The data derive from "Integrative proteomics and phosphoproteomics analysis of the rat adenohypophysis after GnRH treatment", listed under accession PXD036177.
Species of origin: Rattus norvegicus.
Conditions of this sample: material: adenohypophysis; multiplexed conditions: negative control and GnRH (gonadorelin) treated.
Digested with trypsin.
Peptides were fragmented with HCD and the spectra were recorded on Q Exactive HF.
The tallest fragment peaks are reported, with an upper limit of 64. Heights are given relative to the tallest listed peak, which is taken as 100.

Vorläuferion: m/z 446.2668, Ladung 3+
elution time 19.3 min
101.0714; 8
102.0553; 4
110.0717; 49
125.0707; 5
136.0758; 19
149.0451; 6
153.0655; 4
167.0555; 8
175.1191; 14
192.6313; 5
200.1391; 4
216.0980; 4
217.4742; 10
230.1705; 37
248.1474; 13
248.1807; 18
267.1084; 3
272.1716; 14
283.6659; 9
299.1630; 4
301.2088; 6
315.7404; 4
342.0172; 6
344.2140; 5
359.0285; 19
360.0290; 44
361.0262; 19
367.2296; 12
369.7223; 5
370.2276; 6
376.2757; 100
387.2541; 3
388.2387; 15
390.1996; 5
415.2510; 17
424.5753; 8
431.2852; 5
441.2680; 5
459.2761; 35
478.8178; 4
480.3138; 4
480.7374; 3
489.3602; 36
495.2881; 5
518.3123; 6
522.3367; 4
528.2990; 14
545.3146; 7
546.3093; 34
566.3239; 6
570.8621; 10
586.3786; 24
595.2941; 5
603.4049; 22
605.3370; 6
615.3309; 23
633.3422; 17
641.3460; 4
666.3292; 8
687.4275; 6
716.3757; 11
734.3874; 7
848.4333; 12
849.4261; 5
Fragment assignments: {"internal TN": 216.10, "whole tag": 230.17, "b1": 301.21, "y4-17(2+)": 344.21, "b2-18": 370.23, "y1": 376.28, "b2": 388.24, "a3": 431.29, "b3-18": 441.27, "b3": 459.28, "y2": 489.36, "a4": 518.31, "b4-18": 528.30, "b4": 546.31, "y3-17": 586.38, "y3": 603.40, "b5-18": 615.33, "b5": 633.34, "y4-17": 687.43, "b6-18": 716.38, "b6": 734.39, "b7": 848.43}
Best hit: (tmt)-ASASSTNLK(tmt), 0.99
Monoisotopic mass: 1335.7764 Da | Intensity explained: 51% | Observed mass: 1335.779 Da | Residues the ladder does not order: none